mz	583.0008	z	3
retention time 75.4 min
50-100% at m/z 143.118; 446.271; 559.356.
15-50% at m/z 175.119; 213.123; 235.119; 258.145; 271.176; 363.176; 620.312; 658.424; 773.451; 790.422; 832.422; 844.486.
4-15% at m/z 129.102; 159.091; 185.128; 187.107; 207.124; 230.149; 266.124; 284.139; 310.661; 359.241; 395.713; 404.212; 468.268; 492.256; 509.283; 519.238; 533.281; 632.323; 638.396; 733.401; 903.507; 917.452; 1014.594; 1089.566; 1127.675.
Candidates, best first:
1) [+57.0215]-ISPHQLGLADVLSALR (prob. 70%)
Fragment annotation:
a1: 143.12
y1: 175.12
int(LA): 185.13
int(PH-CO): 207.12
a2: 230.15
int(PH): 235.12
b2: 258.15
int(HQ): 266.12
y2-NH3: 271.18
b5^2: 310.66
y3: 359.24
int(PHQ): 363.18
b7^2: 395.71
y4: 446.27
b4: 492.26
int(PHQLG): 533.28
y5: 559.36
b5: 620.31
y6: 658.42
b6: 733.40
y7: 773.45
b7: 790.42
y8: 844.49
b8: 903.51
y10: 1014.59
b10: 1089.57
y11: 1127.68

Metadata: organism=Escherichia coli. Protease for the digest: trypsin. Instrument: Q Exactive; fragmentation: HCD.